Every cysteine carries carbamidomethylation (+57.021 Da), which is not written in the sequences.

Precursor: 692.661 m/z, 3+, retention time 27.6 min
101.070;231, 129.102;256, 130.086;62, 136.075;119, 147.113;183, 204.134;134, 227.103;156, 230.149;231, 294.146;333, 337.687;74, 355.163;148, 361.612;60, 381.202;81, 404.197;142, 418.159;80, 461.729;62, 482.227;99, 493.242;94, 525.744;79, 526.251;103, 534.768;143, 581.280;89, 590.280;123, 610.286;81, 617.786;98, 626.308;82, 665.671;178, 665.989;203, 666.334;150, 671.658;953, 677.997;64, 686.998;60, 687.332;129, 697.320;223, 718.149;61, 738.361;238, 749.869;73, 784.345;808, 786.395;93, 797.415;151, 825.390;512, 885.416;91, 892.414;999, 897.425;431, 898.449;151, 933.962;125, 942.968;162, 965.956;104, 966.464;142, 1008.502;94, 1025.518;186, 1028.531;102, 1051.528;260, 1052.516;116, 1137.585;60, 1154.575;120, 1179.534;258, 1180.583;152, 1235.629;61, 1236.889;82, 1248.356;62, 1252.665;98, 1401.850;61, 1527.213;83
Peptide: GTLRYM(ox)SPEQISSQDYGK
Probability correct: 0.99
PTMs: oxidation on M6
Chemical formula: C88H138N24O32S
Theoretical neutral mass: 2074.9630 Da
Bonds covered: 11 of 17
Species: Homo sapiens
Observed mass: 2074.961 Da
Order taken from the database: G1-M6, D15-Y16
Fragment annotation:
101.070;231 = imm(Q), 129.102;256 = y1-H2O, 130.086;62 = y1-NH3, 136.075;119 = imm(Y), 147.113;183 = y1, 204.134;134 = y2, 227.103;156 = none, 230.149;231 = none, 294.146;333 = none, 337.687;74 = none, 355.163;148 = internal-PEQ, 361.612;60 = none, 381.202;81 = none, 404.197;142 = b7-H2O 2+, 418.159;80 = internal-SSQD, 461.729;62 = b8 2+, 482.227;99 = y4, 493.242;94 = none, 525.744;79 = none, 526.251;103 = b9 2+, 534.768;143 = none, 581.280;89 = b10-H2O 2+, 590.280;123 = b10 2+, 610.286;81 = y5, 617.786;98 = y11-NH3 2+, 626.308;82 = y11 2+, 665.671;178 = none, 665.989;203 = none, 666.334;150 = none, 671.658;953 = none, 677.997;64 = none, 686.998;60 = prec-NH3 3+, 687.332;129 = prec-NH3 3+ isotope, 697.320;223 = y6, 718.149;61 = none, 738.361;238 = b6, 749.869;73 = none, 784.345;808 = y7, 786.395;93 = none, 797.415;151 = none, 825.390;512 = b7, 885.416;91 = none, 892.414;999 = none, 897.425;431 = y8, 898.449;151 = none, 933.962;125 = none, 942.968;162 = none, 965.956;104 = none, 966.464;142 = none, 1008.502;94 = none, 1025.518;186 = none, 1028.531;102 = none, 1051.528;260 = none, 1052.516;116 = none, 1137.585;60 = none, 1154.575;120 = none, 1179.534;258 = b10, 1180.583;152 = none, 1235.629;61 = none, 1236.889;82 = none, 1248.356;62 = none, 1252.665;98 = none, 1401.850;61 = none, 1527.213;83 = none

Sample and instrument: The sample was prepared from Homo sapiens. Peptides were generated by digestion with trypsin. The peptide ions were fragmented by HCD.